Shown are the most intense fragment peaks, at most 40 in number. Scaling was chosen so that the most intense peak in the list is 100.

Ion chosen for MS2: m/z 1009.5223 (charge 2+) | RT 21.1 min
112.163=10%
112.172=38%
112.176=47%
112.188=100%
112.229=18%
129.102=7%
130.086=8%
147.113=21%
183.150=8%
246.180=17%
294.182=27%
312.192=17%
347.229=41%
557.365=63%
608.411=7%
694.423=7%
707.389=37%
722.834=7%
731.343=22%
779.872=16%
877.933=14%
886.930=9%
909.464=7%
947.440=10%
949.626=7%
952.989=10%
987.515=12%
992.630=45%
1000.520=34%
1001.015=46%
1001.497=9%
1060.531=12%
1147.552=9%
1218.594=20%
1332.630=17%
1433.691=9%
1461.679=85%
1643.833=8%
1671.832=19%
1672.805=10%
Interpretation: ISSTTDARDLSANEPITVK
P(correct): 99%
PTMs: none
Elemental formula: C84H144N24O33
Theoretical neutral mass: 2017.0328 Da
Backbone bonds with an ion: 13 of 18
Protein match: TPR repeat-containing protein (Amuc_1776, B2UMN8)
Order not fixed by the main ion series: S3-D6, A7-D9
Interpreted peaks:
| m/z | ion |
|---|---|
| 1461.679 | b14 |
| 557.365 | y5 |
| 1001.015 | precursor-NH3 2+ |
| 347.229 | y3 |
| 707.389 | y13 2+ |
| 1000.520 | precursor-H2O 2+ |
| 294.182 | int. PIT-H2O |
| 731.343 | b14 2+ |
| 147.113 | y1 |
| 1218.594 | b12 |
| 1671.832 | b16 |
| 246.180 | y2 |
| 1332.630 | b13 |
| 312.192 | int. PIT |
| 779.872 | b15 2+ |
| 877.933 | b17-H2O 2+ |
| 1060.531 | b10 |
| 952.989 | y18 2+ |
| 947.440 | b9 |
| 1433.691 | a14 |
| 1147.552 | b11 |
| 886.930 | b17 2+ |
| 130.086 | y1-NH3 |
| 909.464 | y17 2+ |
| 722.834 | b14-NH3 2+ |
| 129.102 | y1-H2O |

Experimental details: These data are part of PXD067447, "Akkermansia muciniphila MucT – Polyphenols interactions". Taxon: Akkermansia muciniphila ATCC BAA-835. Recorded for this sample: strain: MucT (ATCC BAA-835); material: cells; medium: basal medium; treatment: vehicle control; time: 12 h. Digestion of the proteins employed trypsin. Acquisition details: instrument Orbitrap Exploris 480, fragmentation HCD.